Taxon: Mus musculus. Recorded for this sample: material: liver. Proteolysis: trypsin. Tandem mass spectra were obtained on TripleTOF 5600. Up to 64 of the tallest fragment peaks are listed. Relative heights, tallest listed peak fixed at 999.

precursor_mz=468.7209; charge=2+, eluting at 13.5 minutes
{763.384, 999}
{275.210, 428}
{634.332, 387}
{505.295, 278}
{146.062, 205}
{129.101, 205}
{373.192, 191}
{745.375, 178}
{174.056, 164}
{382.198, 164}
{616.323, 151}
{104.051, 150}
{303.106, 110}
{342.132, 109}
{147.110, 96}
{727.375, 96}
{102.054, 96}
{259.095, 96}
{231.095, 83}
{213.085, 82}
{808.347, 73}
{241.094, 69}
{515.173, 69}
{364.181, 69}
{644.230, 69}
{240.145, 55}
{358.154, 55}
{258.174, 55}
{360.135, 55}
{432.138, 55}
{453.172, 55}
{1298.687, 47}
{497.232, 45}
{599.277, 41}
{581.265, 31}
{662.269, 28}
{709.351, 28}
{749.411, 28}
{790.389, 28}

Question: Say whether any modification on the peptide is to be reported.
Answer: Yes, the peptide has acetylation on the N-terminus.

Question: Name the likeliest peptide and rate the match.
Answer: (ac)-MEETEKK
Reliability: 0.99

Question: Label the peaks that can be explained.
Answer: y1+ at 147.110, y2+ at 275.210, y4+ at 505.295, y5+ at 634.332, y6+ at 763.384, y6++ at 382.198, b1+ at 174.056, b2+ at 303.106, b3+ at 432.138, y1-H2O+ at 129.101, y5-H2O+ at 616.323, y6-H2O+ at 745.375, y6-H2O++ at 373.192, b4-H2O+ at 515.173, b5-H2O+ at 644.230, a1+ at 146.062, int ET-H2O at 213.085, int ET at 231.095, int EET at 360.135, E immonium at 102.054, M immonium at 104.051

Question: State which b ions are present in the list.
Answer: b1, b2 and b3.

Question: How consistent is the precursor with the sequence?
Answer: +0.3 ppm, based on a calculated m/z of 468.7208.

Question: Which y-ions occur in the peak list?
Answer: y1, y2, y4, y5 and y6.

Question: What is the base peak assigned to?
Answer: At m/z 763.384 the ion is y6+, which denotes the last 6 residues (EETEKK), charge 1+.